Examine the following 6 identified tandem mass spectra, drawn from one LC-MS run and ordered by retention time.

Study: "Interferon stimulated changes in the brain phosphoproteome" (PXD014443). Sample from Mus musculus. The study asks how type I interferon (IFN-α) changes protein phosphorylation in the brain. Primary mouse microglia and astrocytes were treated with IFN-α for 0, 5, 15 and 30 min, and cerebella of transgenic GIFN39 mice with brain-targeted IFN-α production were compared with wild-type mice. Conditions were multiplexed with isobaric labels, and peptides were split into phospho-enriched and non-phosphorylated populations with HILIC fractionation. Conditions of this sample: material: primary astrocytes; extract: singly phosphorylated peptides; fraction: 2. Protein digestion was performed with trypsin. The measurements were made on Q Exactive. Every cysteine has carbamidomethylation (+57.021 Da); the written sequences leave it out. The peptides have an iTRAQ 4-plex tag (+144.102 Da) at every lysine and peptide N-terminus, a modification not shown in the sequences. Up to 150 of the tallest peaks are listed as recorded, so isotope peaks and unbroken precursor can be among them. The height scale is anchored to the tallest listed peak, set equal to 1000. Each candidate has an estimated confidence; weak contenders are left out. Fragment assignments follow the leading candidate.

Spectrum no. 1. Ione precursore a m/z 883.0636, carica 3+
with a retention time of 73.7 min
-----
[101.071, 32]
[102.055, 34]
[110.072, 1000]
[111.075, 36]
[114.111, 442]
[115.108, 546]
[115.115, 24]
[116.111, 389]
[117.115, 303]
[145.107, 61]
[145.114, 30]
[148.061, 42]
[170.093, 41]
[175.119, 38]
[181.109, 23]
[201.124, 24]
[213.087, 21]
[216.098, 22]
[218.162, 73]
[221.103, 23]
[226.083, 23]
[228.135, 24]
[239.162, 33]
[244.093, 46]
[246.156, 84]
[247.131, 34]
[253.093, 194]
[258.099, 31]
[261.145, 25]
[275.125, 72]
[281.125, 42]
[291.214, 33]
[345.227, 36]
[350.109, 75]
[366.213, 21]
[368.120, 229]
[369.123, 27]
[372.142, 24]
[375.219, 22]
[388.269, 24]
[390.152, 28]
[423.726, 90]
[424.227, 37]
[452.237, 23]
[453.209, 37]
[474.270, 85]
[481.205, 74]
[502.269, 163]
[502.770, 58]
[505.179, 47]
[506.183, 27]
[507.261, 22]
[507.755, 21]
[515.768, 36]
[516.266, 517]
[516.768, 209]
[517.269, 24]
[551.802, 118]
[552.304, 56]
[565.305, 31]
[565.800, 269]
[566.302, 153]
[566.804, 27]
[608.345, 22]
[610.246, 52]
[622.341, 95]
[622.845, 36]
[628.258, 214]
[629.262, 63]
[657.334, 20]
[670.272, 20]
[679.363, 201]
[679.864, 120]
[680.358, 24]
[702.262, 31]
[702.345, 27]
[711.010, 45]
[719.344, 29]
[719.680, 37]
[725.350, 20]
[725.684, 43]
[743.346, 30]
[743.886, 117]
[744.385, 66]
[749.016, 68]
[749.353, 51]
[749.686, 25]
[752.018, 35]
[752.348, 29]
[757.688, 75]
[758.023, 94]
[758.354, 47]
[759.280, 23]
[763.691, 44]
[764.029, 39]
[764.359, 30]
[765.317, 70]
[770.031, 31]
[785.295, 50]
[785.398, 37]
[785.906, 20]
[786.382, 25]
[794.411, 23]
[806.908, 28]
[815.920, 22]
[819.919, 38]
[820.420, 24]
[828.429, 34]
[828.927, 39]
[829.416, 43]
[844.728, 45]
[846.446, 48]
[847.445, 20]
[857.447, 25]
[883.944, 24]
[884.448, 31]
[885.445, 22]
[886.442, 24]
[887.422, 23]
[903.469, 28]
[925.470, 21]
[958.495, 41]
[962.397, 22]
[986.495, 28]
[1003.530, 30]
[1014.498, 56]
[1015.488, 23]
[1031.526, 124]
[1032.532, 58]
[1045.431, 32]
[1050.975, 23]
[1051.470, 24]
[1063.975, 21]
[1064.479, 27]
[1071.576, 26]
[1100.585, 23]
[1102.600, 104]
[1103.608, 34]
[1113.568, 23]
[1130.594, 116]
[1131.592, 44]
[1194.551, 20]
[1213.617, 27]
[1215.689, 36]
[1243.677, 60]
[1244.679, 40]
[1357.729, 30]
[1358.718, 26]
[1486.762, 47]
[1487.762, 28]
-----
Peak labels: imm. Q 101.071; imm. E 102.055; imm. H 110.072; imm. H isotope 111.075; reporter 114.111; reporter 115.108; reporter 115.115; reporter 116.111; reporter 117.115; y1 148.061; NE-CO internal 216.098; a1 218.162; NE-H2O internal 226.083; QV internal 228.135; NE internal 244.093; b1 246.156; HH-CO internal 247.131; HD internal 253.093; y2 261.145; HH internal 275.125; b2 345.227; b5²⁺ 366.213; HDD internal 368.120; HDD internal isotope 369.123; HHD internal 390.152; b6²⁺ 423.726; b6²⁺ isotope 424.227; b7²⁺ 452.237; b3 474.270; HDDL internal 481.205; HHDD internal 505.179; HHDD internal isotope 506.183; b8-H2O²⁺ 507.261; b8-NH3²⁺ 507.755; b8²⁺ 516.266; b8²⁺ isotope 516.768; b8²⁺ 2nd isotope 517.269; b9²⁺ 565.800; b9²⁺ isotope 566.302; b9²⁺ 2nd isotope 566.804; y5-H2O 610.246; b10²⁺ 622.341; b10²⁺ isotope 622.845; y5 628.258; y5 isotope 629.262; b11²⁺ 679.363; b11²⁺ isotope 679.864; b12²⁺ 743.886; b12²⁺ isotope 744.385; y6 765.317; b13-H2O²⁺ 785.398; b13-H2O²⁺ isotope 785.906; b13²⁺ 794.411; b6-H2O 828.429; b14-H3PO4²⁺ 828.927; b6-NH3 829.416; b6 846.446; b6 isotope 847.445; b7-NH3 886.442; b7 903.469; y8-H3PO4 962.397; a8 1003.530; b8-NH3 1014.498; b8 1031.526; b8 isotope 1032.532; a9 1102.600; a9 isotope 1103.608; b9-NH3 1113.568; b9 1130.594; b9 isotope 1131.592; a10 1215.689; b10 1243.677; b10 isotope 1244.679; b11 1357.729; b12 1486.762; b12 isotope 1487.762
Putative peptide: TVETRDGQVINETS(ph)QHHDDLE, good, 85% or TVETRDGQVINET(ph)SQHHDDLE, speculative, 10%
Positional isomers that this scan does not fully resolve.

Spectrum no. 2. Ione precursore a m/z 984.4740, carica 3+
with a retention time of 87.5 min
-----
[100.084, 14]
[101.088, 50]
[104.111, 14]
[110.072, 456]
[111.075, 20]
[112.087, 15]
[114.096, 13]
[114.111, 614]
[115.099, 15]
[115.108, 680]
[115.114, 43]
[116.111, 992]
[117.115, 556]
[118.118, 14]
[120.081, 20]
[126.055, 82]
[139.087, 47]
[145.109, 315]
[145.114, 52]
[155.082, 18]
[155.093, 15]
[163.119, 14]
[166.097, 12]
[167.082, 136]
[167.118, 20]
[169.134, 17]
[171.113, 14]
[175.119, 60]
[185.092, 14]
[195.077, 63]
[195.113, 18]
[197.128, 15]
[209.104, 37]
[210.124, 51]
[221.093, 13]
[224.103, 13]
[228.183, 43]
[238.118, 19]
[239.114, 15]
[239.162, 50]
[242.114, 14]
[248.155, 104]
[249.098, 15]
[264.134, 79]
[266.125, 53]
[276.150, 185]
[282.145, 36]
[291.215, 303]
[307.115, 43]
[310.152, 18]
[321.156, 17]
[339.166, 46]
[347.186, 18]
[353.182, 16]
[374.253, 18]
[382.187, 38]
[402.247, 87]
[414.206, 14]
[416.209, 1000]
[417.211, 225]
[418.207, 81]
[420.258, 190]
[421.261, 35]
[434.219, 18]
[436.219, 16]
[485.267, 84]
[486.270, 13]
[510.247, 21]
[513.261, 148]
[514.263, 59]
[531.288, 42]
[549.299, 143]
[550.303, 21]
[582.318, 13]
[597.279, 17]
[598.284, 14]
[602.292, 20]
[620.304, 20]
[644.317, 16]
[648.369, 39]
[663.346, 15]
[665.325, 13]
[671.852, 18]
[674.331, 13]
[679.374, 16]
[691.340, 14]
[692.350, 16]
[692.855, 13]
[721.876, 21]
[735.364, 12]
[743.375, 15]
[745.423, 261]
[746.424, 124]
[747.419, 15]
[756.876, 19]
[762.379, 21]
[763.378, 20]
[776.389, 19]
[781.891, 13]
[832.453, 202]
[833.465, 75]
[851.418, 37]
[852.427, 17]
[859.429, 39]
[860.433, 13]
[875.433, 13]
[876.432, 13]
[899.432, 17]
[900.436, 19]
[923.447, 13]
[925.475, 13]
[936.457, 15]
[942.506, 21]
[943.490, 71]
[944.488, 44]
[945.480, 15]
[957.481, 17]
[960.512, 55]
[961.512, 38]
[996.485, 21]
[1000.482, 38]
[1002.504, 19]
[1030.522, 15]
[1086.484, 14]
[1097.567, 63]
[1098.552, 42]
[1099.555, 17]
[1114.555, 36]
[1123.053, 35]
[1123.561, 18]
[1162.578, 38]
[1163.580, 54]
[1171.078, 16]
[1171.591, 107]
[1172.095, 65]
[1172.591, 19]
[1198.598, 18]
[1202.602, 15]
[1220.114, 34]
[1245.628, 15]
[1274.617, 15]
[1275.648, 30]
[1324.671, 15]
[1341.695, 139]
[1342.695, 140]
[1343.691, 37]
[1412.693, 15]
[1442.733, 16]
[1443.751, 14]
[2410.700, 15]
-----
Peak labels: imm. H 110.072; imm. H isotope 111.075; reporter 114.111; reporter 115.108; reporter 115.114; reporter 116.111; reporter 117.115; reporter isotope 118.118; imm. F 120.081; cleaved tag 145.109; GP internal 155.082; PS-H2O internal 167.082; PP-CO internal 167.118; PV-CO internal 169.134; PS internal 185.092; PP internal 195.113; PV internal 197.128; AH internal 209.104; PSG-H2O internal 224.103; HT internal 239.114; PSG internal 242.114; a1 248.155; PPS-H2O internal 264.134; HQ internal 266.125; b1 276.150; PPS internal 282.145; y1 291.215; AHT internal 310.152; PPSG internal 339.166; b2 347.186; PPSA internal 353.182; PFH internal 382.187; y2-H2O 402.247; b3-H3PO4 416.209; b3-H3PO4 isotope 417.211; y2 420.258; y2 isotope 421.261; PPPSG internal 436.219; PFHQ internal 510.247; b4-H3PO4 513.261; b4-H3PO4 isotope 514.263; y3-H2O 531.288; y3 549.299; y3 isotope 550.303; PFHQS internal 597.279; PFHQS internal isotope 598.284; y4 648.369; y11²⁺ 721.876; y5 745.423; y5 isotope 746.424; b15-H3PO4²⁺ 756.876; y12-NH3²⁺ 781.891; y6 832.453; b8-H3PO4 851.418; b8-H3PO4 isotope 852.427; y7-H2O 942.506; y7-NH3 943.490; y7-NH3 isotope 944.488; y7 960.512; y7 isotope 961.512; y18²⁺ 1030.522; y8 1097.567; y21-NH3²⁺ 1162.578; y21²⁺ 1171.078; b13-H3PO4 1274.617; y10-NH3 1324.671; y10 1341.695; y10 isotope 1342.695; y10 2nd isotope 1343.691; y11 1442.733
Putative peptide: MAS(ph)PPPSGPPSAAHTPFHQSPVEEK, good, 95%

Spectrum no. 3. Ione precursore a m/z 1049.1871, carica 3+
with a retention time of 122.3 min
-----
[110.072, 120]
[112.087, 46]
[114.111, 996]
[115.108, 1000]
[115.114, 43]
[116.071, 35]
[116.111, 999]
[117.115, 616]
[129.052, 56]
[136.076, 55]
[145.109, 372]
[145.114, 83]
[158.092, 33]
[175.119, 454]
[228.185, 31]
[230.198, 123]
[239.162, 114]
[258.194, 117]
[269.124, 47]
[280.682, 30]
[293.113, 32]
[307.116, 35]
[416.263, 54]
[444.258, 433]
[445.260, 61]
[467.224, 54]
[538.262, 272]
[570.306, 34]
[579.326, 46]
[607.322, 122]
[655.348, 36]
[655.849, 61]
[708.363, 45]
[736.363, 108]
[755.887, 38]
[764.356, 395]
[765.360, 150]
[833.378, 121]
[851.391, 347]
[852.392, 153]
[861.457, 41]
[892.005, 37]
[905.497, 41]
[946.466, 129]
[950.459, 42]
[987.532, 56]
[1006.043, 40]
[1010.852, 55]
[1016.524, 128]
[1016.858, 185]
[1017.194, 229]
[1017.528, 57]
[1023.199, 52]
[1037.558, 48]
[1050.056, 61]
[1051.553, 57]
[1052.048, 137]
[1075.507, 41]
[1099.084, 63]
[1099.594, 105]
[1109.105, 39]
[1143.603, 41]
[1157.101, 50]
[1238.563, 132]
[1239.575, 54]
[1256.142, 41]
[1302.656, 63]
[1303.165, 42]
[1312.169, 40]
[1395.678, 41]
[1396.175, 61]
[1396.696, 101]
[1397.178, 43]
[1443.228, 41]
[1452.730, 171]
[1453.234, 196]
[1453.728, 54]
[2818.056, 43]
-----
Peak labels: imm. R-NH3 112.087; reporter 114.111; reporter 115.108; reporter 115.114; reporter 116.111; reporter 117.115; imm. Y 136.076; cleaved tag 145.109; y1-NH3 158.092; y1 175.119; a1 230.198; b1 258.194; EY internal 293.113; a3 416.263; b3 444.258; b3 isotope 445.260; y3 467.224; y4 538.262; a4 579.326; b4 607.322; b9²⁺ 655.348; b5 736.363; y11-H3PO4²⁺ 755.887; y6 764.356; y6 isotope 765.360; b6-H2O 833.378; b6 851.391; b6 isotope 852.392; b12²⁺ 905.497; y8-H3PO4 946.466; b7 950.459; y14-H3PO4²⁺ 1006.043; precursor-H3PO4³⁺ 1016.524; precursor-H3PO4³⁺ isotope 1016.858; precursor-H3PO4³⁺ 2nd isotope 1017.194; precursor-H3PO4³⁺ 3rd isotope 1017.528; b14²⁺ 1051.553; b14²⁺ isotope 1052.048; y9-H3PO4 1075.507; b15-H2O²⁺ 1099.084; b15-NH3²⁺ 1099.594; y10-H3PO4 1238.563; y10-H3PO4 isotope 1239.575; y19-H3PO4²⁺ 1302.656; y19-H3PO4²⁺ isotope 1303.165; y21-H3PO4²⁺ 1395.678; y21-H3PO4²⁺ isotope 1396.175
Putative peptide: LGEYEDVSKVEKYEIS(ph)PEAYER, firm, 99%

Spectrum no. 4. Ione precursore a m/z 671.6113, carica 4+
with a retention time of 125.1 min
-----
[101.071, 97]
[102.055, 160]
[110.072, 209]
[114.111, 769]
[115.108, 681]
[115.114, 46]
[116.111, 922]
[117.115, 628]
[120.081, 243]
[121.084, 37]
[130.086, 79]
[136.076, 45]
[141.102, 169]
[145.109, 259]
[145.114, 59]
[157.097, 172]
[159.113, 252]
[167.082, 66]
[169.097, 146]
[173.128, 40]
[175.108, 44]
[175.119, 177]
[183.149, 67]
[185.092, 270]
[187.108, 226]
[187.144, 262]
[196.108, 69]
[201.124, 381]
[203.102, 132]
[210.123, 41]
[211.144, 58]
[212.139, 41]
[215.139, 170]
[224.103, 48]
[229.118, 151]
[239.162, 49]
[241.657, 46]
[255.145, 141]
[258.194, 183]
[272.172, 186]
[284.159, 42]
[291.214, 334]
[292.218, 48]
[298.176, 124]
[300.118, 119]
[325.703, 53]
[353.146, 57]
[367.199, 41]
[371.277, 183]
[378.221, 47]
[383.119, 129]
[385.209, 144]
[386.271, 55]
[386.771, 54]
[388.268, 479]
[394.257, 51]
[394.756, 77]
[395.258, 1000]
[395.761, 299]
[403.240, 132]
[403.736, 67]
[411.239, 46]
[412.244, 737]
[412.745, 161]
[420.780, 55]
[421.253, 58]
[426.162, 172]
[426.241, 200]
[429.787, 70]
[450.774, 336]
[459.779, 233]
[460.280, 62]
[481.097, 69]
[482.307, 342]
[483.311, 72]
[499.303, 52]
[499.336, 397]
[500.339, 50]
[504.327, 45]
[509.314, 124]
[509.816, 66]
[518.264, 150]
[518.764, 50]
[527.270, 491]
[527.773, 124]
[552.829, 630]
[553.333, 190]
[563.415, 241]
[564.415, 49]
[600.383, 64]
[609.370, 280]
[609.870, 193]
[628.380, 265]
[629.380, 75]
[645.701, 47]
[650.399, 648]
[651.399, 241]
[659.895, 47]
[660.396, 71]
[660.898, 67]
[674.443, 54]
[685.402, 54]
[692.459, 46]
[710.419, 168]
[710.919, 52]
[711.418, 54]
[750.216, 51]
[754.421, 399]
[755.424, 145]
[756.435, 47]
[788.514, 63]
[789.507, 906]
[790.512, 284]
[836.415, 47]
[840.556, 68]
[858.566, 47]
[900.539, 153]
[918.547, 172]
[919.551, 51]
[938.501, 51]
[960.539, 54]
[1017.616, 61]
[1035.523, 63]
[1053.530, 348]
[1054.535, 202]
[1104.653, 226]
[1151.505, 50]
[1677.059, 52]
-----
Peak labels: imm. Q 101.071; imm. E 102.055; reporter 114.111; reporter 115.108; reporter 115.114; reporter 116.111; reporter 117.115; cleaved tag 145.109; PS-CO internal 157.097; SV-CO internal 159.113; PS-H2O internal 167.082; SV-H2O internal 169.097; LS-CO internal 173.128; TT-CO internal 175.108; PS internal 185.092; SV internal 187.108; IT-CO internal 187.144; LS internal 201.124; TT internal 203.102; IT internal 215.139; DI internal 229.118; b1 258.194; y1 291.214; y1 isotope 292.218; PSD internal 300.118; b2 371.277; y4²⁺ 395.258; y4²⁺ isotope 395.761; y5-H2O²⁺ 450.774; y5²⁺ 459.779; y5²⁺ isotope 460.280; b3-NH3 482.307; b3-NH3 isotope 483.311; PEK internal 499.303; b3 499.336; b3 isotope 500.339; y6²⁺ 509.314; y6²⁺ isotope 509.816; y7²⁺ 552.829; y7²⁺ isotope 553.333; y2 563.415; y2 isotope 564.415; a4 600.383; y8²⁺ 609.370; y8²⁺ isotope 609.870; b4 628.380; b4 isotope 629.380; y9²⁺ 659.895; y9²⁺ isotope 660.396; y9²⁺ 2nd isotope 660.898; y3-H2O 674.443; b5 685.402; y3 692.459; y10²⁺ 710.419; y10²⁺ isotope 710.919; y10²⁺ 2nd isotope 711.418; b6-H3PO4 754.421; b6-H3PO4 isotope 755.424; y4 789.507; y4 isotope 790.512; y5-H2O 900.539; y5 918.547; y5 isotope 919.551; b8-H3PO4 938.501; y6 1017.616; b9-H3PO4 1053.530; b9-H3PO4 isotope 1054.535; y7 1104.653; b9 1151.505
Putative peptide: LLQEGS(ph)PSDITTLSVEPEKK, firm, 98%

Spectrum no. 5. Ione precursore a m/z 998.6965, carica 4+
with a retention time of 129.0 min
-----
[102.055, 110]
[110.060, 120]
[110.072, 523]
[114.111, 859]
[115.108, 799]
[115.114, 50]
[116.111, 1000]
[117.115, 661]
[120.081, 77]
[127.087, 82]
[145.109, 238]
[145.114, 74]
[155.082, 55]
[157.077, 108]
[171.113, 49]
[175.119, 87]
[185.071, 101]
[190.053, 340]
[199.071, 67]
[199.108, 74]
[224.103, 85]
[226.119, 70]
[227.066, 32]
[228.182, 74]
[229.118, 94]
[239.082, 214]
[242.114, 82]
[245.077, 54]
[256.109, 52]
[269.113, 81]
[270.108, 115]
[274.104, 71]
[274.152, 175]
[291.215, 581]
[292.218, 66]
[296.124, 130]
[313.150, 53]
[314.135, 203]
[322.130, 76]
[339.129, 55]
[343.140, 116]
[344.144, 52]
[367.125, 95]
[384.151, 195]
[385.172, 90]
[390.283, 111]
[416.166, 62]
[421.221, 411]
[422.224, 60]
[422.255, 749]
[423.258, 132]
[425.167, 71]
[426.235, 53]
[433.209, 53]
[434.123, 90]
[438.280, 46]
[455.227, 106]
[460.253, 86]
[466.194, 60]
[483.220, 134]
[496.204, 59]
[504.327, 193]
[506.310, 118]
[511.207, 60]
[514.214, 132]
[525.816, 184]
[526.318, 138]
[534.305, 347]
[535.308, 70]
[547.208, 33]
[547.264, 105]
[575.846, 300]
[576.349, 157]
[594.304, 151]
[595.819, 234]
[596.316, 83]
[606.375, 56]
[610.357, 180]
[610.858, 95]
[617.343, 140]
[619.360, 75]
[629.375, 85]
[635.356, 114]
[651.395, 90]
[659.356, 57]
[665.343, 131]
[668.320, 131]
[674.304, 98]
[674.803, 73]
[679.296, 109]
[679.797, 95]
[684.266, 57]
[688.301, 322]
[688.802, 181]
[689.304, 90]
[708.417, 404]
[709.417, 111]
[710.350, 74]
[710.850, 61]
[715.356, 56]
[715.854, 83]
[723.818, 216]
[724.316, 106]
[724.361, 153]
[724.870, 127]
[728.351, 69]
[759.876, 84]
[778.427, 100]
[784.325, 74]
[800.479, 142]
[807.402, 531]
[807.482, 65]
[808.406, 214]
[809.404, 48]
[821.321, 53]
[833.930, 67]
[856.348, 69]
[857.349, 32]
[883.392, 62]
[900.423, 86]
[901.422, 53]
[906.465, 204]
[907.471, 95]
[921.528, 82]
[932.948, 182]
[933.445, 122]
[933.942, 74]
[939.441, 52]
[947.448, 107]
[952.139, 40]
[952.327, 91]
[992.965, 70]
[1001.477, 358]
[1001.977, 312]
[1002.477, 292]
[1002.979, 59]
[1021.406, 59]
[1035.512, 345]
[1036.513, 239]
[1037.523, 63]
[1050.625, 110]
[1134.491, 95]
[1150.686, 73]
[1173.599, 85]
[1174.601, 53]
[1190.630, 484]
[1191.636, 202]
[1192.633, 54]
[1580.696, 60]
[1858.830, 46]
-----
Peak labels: imm. E 102.055; imm. H 110.072; reporter 114.111; reporter 115.108; reporter 115.114; reporter 116.111; reporter 117.115; imm. F 120.081; cleaved tag 145.109; TGD internal 274.104; b1 274.152; y1 291.215; y1 isotope 292.218; PTD-H2O internal 296.124; PTD internal 314.135; DVE internal 344.144; PTDA internal 385.172; b2 421.221; b2 isotope 422.224; y2 422.255; y2 isotope 423.258; a3 506.310; PTDAE internal 514.214; y7²⁺ 525.816; y7²⁺ isotope 526.318; b3 534.305; b3 isotope 535.308; y4 594.304; b4-H2O 617.343; b4 635.356; y5 665.343; y6 778.427; b6 807.402; b6 isotope 808.406; b6 2nd isotope 809.404; b7 906.465; b7 isotope 907.471; y14-H3PO4²⁺ 932.948; y14-H3PO4²⁺ isotope 933.445; y14-H3PO4²⁺ 2nd isotope 933.942; y15-H3PO4²⁺ 1001.477; y15-H3PO4²⁺ isotope 1001.977; y15-H3PO4²⁺ 2nd isotope 1002.477; y15-H3PO4²⁺ 3rd isotope 1002.979; b8 1035.512; b8 isotope 1036.513; b8 2nd isotope 1037.523; y7 1050.625; y16-H2O²⁺ 1134.491
Putative peptide: EFITGDVEPTDAESAWHS(ph)ENEEEDKLAGDMK, good, 95%

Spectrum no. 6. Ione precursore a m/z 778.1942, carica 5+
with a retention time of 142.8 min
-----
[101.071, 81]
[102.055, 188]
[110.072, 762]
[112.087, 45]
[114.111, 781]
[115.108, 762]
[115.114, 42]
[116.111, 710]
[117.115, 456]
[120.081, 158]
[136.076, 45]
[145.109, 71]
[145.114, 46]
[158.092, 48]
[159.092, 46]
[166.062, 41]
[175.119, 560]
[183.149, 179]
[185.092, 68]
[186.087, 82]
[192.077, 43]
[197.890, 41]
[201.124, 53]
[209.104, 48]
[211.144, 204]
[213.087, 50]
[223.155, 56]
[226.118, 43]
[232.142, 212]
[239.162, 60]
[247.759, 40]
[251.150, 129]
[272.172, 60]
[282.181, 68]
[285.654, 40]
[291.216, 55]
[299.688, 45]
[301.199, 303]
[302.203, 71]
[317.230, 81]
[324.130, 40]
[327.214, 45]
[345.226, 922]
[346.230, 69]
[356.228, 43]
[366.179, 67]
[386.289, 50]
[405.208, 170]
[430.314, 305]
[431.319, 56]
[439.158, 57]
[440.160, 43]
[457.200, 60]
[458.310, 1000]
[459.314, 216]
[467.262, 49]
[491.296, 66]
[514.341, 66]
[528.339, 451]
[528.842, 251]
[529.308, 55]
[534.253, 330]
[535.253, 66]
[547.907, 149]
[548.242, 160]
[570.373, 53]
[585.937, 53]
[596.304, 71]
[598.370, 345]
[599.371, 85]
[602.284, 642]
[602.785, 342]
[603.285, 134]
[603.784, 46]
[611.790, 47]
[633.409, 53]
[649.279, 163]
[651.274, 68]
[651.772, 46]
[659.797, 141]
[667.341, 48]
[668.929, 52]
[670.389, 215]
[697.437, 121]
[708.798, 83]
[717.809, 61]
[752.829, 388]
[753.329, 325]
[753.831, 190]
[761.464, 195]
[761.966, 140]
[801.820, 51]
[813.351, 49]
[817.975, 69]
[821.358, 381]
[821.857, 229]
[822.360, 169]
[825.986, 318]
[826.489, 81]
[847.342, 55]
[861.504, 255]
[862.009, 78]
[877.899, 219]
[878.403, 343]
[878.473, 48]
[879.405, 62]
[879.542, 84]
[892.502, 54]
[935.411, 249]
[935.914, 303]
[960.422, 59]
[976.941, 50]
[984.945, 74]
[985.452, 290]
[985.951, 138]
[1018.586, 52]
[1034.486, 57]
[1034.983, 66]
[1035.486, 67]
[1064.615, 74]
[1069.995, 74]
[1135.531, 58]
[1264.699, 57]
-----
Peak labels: imm. Q 101.071; imm. E 102.055; imm. H 110.072; imm. R-NH3 112.087; reporter 114.111; reporter 115.108; reporter 115.114; reporter 116.111; reporter 117.115; cleaved tag 145.109; y1-NH3 158.092; y1 175.119; IP-CO internal 183.149; PD-CO internal 185.092; GQ internal 186.087; HA internal 209.104; IP internal 211.144; PD internal 213.087; LH-CO internal 223.155; b1 232.142; LH internal 251.150; PLA internal 282.181; a2 317.230; HAD internal 324.130; b2-H2O 327.214; b2 345.226; b2 isotope 346.230; DLH internal 366.179; IK internal 386.289; y3 405.208; a3 430.314; a3 isotope 431.319; HADD internal 439.158; b3 458.310; b3 isotope 459.314; PLAGQ internal 467.262; b7²⁺ 528.339; b7²⁺ isotope 528.842; y4 534.253; y4 isotope 535.253; PLAGQE internal 596.304; PDIK internal 598.370; PDIK internal isotope 599.371; y10-H3PO4²⁺ 602.284; y10-H3PO4²⁺ isotope 602.785; y10-H3PO4²⁺ 2nd isotope 603.285; y10-H3PO4²⁺ 3rd isotope 603.784; b9²⁺ 633.409; y5 649.279; y10²⁺ 651.274; y10²⁺ isotope 651.772; y11-H3PO4²⁺ 659.797; b10²⁺ 668.929; b5 670.389; b11²⁺ 697.437; y13-H3PO4²⁺ 752.829; y13-H3PO4²⁺ isotope 753.329; y13-H3PO4²⁺ 2nd isotope 753.831; b12²⁺ 761.464; b12²⁺ isotope 761.966; y13²⁺ 801.820; y14-H3PO4²⁺ 821.358; y14-H3PO4²⁺ isotope 821.857; y14-H3PO4²⁺ 2nd isotope 822.360; b13²⁺ 825.986; b13²⁺ isotope 826.489; y7-H3PO4 847.342; b14²⁺ 861.504; b14²⁺ isotope 862.009; y15-H3PO4²⁺ 877.899; y15-H3PO4²⁺ isotope 878.403; y16-H3PO4²⁺ 935.411; y16-H3PO4²⁺ isotope 935.914; y8-H3PO4 960.422; y17-H3PO4²⁺ 984.945; y18-H3PO4²⁺ 1034.486; y18-H3PO4²⁺ isotope 1034.983; y18-H3PO4²⁺ 2nd isotope 1035.486; y19-H3PO4²⁺ 1069.995
Putative peptide: SLIPDIKPLAGQEAVVDLHADDSRIS(ph)EDETER, good, 90% or SLIPDIKPLAGQEAVVDLHADDS(ph)RISEDETER, speculative, 10%
Positional isomers that this scan does not fully resolve.